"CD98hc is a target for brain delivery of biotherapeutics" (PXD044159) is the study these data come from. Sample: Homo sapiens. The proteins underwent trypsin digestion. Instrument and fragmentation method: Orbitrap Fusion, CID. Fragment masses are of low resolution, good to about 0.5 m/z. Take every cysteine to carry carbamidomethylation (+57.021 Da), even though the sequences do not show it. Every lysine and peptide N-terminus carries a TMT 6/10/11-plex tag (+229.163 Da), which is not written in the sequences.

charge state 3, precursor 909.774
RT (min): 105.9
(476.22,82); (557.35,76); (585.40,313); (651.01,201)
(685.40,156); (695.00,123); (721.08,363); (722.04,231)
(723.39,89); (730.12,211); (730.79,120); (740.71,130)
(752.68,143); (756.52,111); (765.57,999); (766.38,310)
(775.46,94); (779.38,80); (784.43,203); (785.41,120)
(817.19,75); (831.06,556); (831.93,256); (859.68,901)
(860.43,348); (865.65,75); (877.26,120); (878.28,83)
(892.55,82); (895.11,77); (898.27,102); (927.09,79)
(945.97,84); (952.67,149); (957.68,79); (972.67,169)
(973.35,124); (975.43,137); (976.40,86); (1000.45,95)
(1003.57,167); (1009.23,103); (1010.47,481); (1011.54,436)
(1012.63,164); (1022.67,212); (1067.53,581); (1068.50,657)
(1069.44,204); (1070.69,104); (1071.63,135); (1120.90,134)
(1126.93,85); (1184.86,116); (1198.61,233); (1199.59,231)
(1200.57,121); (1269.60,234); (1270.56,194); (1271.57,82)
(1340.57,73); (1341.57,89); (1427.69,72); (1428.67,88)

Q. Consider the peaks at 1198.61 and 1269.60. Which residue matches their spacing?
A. A difference of 70.99 is observed; it matches alanine (A), residue mass 71.04.

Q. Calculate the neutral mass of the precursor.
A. The calculation (m/z − 1.00728) × 3 returns 2726.300 Da.

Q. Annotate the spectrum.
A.
476.22: b2
585.40: b9(2+)
651.01: b10(2+)
721.08: b12-H2O(2+)
730.12: b12(2+)
756.52: b13-H2O(2+)
765.57: b13(2+)
775.46: b5
784.43: y7
785.41: y7 M+1
831.06: b14(2+)
859.68: b15(2+)
972.67: b17(2+)
975.43: b7
976.40: b7 M+1
1010.47: y9
1067.53: y10
1198.61: y11
1269.60: y12
1270.56: y12 M+1
1340.57: y13
1427.69: y14

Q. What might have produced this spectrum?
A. MDGLEEAHGMSAAMGPEPVVQSVR - 99%